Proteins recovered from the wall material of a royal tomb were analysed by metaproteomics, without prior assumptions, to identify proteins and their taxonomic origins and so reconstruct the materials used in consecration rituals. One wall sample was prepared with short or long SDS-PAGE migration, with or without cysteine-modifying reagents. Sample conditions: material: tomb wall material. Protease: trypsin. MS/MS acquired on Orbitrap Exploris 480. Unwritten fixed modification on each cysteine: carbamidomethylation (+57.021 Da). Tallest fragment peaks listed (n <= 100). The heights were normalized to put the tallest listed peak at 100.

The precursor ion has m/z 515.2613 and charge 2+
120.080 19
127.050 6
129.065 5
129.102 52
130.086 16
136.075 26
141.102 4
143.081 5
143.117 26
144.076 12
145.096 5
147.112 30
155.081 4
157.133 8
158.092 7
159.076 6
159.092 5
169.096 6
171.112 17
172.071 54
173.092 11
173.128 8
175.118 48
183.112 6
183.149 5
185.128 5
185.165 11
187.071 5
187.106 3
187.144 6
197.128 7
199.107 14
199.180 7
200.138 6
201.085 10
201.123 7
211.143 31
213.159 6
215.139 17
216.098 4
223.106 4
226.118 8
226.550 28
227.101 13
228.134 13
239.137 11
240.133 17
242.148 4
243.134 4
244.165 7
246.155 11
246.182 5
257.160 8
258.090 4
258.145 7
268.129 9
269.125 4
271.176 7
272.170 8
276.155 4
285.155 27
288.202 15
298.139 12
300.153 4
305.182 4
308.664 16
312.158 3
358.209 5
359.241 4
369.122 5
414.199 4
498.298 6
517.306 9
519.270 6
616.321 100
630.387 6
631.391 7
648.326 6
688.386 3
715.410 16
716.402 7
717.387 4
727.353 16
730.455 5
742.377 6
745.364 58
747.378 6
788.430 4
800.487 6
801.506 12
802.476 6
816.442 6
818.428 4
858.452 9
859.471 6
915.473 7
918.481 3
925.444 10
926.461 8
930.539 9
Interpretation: NGIEPCIAR (75%); NGLEPCIAR (25%)
Measured neutral mass: 1028.508 Da
Peak identities (first sequence):
y5	616.321
y6	745.364
b2	172.071
y1	175.118
b3	285.155
y5^2	308.664
y6-H2O	727.353
a2	144.076
y2	246.155
b3-NH3	268.129
y7	858.452
a3	257.160
y8	915.473
y1-NH3	158.092
y4	519.270
y3	359.241
b4	414.199
y5-NH3^2	300.153